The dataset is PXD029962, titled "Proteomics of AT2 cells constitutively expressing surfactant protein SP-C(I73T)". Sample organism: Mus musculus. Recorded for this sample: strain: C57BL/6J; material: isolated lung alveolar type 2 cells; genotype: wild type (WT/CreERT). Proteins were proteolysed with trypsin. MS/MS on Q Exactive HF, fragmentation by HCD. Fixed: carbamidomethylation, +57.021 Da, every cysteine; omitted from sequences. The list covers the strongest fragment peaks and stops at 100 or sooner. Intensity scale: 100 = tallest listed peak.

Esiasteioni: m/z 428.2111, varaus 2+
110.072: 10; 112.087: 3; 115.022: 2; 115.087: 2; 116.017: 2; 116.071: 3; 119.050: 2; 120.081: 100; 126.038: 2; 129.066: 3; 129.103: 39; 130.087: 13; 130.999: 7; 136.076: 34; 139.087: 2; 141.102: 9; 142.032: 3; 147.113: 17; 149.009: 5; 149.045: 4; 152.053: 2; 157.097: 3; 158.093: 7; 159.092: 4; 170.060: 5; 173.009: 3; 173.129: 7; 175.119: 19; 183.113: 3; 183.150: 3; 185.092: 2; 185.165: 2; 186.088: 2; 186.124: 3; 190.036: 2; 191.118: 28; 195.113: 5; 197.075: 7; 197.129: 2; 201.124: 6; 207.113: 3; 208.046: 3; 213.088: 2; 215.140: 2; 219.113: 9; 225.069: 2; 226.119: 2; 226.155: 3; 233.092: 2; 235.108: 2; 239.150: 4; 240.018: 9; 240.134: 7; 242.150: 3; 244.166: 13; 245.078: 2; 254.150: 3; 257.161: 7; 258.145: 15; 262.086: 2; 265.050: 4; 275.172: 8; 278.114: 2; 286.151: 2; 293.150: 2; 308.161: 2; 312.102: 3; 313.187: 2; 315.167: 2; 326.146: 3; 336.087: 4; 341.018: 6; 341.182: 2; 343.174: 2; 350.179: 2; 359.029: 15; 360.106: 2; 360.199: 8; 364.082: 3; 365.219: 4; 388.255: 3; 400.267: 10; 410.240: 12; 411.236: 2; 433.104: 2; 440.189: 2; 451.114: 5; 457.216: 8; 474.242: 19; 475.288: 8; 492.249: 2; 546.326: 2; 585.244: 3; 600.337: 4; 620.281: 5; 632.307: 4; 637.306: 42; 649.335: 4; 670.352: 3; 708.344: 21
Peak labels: 112.087 [imm. R-NH3], 120.081 [imm. F], 136.076 [imm. Y], 158.093 [y1-NH3], 175.119 [y1], 186.088 [int GQ], 191.118 [a2], 207.113 [int AY-CO], 219.113 [b2], 235.108 [int AY], 278.114 [int YN], 286.151 [y2-NH3], 343.174 [y3-NH3], 360.199 [y3], 457.216 [y4-NH3], 474.242 [y4], 620.281 [y5-NH3], 637.306 [y5], 708.344 [y6]
Proposed peptide: FAYNGQR, confident
Error: +4.8 ppm
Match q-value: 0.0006
Neutral mass: 854.408 Da
Residues the ladder does not order: G5-Q6